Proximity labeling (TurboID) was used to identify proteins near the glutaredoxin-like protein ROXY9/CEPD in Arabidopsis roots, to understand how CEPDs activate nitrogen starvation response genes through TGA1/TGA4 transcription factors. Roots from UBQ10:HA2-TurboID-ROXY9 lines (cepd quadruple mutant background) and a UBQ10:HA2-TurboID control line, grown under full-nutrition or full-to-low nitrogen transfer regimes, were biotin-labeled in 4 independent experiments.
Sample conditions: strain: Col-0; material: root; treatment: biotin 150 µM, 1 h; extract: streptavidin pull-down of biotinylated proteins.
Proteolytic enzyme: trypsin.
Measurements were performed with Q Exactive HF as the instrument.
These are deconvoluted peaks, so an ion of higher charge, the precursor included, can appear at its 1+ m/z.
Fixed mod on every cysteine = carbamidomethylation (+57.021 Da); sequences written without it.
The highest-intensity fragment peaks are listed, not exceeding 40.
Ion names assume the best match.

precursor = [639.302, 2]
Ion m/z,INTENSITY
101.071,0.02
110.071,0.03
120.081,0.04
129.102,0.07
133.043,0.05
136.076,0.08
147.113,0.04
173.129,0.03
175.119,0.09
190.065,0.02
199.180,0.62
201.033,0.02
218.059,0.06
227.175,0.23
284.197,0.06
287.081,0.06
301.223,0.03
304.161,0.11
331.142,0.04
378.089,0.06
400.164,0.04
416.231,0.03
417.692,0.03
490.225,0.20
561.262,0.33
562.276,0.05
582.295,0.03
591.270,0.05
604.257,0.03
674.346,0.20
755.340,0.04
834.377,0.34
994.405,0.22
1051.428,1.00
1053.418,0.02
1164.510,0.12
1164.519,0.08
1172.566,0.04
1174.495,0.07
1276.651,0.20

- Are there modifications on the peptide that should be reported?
  No.

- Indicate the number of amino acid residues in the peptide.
  Its length is 11 residues.

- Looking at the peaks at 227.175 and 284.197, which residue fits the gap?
  The gap comes to 57.022. The residue that fits is glycine (G), residue mass 57.021.

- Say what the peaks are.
  175.119 y_1 +R, 304.161 y_2 +E, 490.225 y_4 +GE, 561.262 y_5 +A, 674.346 y_6 +I, 834.377 y_7 +C, 417.692 y_7^2, 994.405 y_8 +C, 1051.428 y_9 +G, 1164.510 y_10 +L, 227.175 b_2 +LL, 284.197 b_3 +G, 604.257 b_5 +CC, 199.180 a_2, 190.065 internal GC-CO, 218.059 internal GC, 331.142 internal LGC, 378.089 internal GCC, 133.043 imm C(cam)

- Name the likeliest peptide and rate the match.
  LLGCCIAGEER 99%

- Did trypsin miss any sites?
  There are none.

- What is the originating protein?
  G-type lectin S-receptor-like serine/threonine-protein kinase At1g11300 (At1g11300, Q9SXB4), residues 568 to 578 (not unique: other genes encoding it, 2).

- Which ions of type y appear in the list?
  y1, y2, y4, y5, y6, y7, y8, y9 and y10.

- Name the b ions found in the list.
  b2, b3 and b5.